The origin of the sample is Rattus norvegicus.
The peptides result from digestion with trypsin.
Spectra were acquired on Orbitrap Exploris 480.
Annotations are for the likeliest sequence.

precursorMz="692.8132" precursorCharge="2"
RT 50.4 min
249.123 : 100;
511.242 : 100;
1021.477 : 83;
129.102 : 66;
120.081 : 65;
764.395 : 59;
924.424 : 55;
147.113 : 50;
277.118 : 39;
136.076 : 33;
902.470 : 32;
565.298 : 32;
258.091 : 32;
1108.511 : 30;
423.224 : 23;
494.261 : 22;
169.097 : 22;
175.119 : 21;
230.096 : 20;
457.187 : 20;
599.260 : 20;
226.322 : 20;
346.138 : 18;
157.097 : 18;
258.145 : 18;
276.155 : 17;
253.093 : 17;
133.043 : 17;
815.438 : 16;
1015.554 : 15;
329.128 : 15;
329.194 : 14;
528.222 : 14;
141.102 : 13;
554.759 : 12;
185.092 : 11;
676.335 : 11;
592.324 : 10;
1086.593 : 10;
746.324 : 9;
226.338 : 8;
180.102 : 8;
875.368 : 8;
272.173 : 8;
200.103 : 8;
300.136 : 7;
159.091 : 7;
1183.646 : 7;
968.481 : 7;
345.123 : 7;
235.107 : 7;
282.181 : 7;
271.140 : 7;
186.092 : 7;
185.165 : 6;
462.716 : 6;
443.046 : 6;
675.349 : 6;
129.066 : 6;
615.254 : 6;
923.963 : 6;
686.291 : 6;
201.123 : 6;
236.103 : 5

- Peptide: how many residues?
  Its length is 12 residues.

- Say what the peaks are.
  120.081 -> immonium F; 129.102 -> y1-H2O; 133.043 -> immonium C(cam); 147.113 -> y1; 157.097 -> int. SP-CO; 185.092 -> int. SP; 200.103 -> int. AQ; 230.096 -> int. PC(cam)-CO; 235.107 -> int. FS; 249.123 -> a2; 258.091 -> int. PC(cam); 258.145 -> y2-H2O; 271.140 -> int. AQA; 276.155 -> y2; 277.118 -> b2; 329.128 -> int. PC(cam)A; 345.123 -> int. SPC(cam); 346.138 -> b3-H2O; 423.224 -> y3; 457.187 -> int. PC(cam)AQ; 462.716 -> y8^2; 494.261 -> y4; 511.242 -> y9^2; 528.222 -> int. PC(cam)AQA; 554.759 -> y10^2; 565.298 -> y5; 599.260 -> int. PC(cam)AQAA; 676.335 -> y6-NH3; 764.395 -> y7; 924.424 -> y8; 1021.477 -> y9; 1108.511 -> y10

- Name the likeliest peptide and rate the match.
  EFSPC(cam)AQAAFQ(deam)K, firm

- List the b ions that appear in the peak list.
  b2.

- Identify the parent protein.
  Globin a4 (Hbb, A6I7B6), residues 122 to 133.